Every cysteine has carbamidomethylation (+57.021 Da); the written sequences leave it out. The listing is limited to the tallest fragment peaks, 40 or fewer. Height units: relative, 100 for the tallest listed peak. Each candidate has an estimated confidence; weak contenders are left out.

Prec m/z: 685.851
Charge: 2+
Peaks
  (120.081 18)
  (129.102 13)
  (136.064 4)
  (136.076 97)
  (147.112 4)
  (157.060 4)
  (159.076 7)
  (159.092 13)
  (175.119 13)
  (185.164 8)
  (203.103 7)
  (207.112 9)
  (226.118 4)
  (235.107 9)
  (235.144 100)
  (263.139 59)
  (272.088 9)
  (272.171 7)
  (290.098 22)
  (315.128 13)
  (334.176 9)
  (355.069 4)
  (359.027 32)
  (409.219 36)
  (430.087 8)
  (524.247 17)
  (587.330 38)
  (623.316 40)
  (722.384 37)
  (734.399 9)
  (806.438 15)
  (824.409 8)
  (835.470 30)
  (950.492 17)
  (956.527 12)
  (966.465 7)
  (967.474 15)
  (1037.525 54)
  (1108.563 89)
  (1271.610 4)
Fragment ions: 175.119 -> y1 +R, 409.219 -> y3 +SF, 524.247 -> y4 +D, 623.316 -> y5 +V, 722.384 -> y6 +V, 835.470 -> y7 +L, 950.492 -> y8 +D, 1037.525 -> y9 +S, 1108.563 -> y10 +A, 263.139 -> b2 +VY, 334.176 -> b3 +A, 235.144 -> a2, 159.076 -> AS internal, 207.112 -> YA-CO internal, 235.107 -> YA internal, 120.081 -> immonium F, 136.076 -> immonium Y
Call: VYASDLVVDSFR [confident, 99%]
PTMs: none
Calculated monoisotopic mass: 1369.6878 Da
Intensity explained: 71%
Cleavages seen: 9 of 11
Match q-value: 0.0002

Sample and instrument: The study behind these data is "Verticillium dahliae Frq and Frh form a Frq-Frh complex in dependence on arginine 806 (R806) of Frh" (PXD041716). Sample origin: Verticillium dahliae JR2. Sample details: strain: JR2; material: mycelium; medium: simulated xylem medium; time: 2 days; extract: GFP pull-down eluate. Digestion enzyme: trypsin. Instrument of acquisition: Q Exactive HF. Where isotope peaks gave a fragment's charge, it was converted to its singly charged m/z.